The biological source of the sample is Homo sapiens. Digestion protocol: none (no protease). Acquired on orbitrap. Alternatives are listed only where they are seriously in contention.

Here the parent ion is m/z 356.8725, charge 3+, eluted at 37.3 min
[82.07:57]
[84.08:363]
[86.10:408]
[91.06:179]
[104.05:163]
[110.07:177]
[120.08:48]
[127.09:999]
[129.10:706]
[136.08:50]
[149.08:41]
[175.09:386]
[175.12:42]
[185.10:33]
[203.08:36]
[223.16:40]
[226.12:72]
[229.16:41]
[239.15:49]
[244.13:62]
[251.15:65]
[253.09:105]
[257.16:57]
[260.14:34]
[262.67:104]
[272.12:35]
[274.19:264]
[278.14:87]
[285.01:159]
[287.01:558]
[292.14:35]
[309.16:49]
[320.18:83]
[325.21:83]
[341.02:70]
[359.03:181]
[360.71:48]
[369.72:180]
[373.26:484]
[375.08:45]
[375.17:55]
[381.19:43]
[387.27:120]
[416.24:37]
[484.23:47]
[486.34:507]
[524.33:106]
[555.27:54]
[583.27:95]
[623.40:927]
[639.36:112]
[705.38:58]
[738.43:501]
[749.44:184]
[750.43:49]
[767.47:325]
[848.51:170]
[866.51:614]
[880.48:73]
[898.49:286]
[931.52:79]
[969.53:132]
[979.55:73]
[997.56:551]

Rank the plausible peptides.
1. AMKDHIVRV - 0.99

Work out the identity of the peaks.
84.08: imm. K-NH3, 86.10: imm. L/I, 104.05: imm. M, 110.07: imm. H, 175.09: a2, 203.08: b2, 223.16: internal-HI-CO, 244.13: internal-KD, 251.15: internal-HI, 253.09: internal-DH, 257.16: y2-NH3, 260.14: internal-MK, 274.19: y2, 292.14: b5++, 360.71: y6-H2O++, 369.72: y6++, 373.26: y3, 375.17: internal-MKD, 381.19: internal-KDH, 486.34: y4, 555.27: a5, 583.27: b5, 623.40: y5, 738.43: y6, 848.51: y7-H2O, 979.55: y8-H2O, 997.56: y8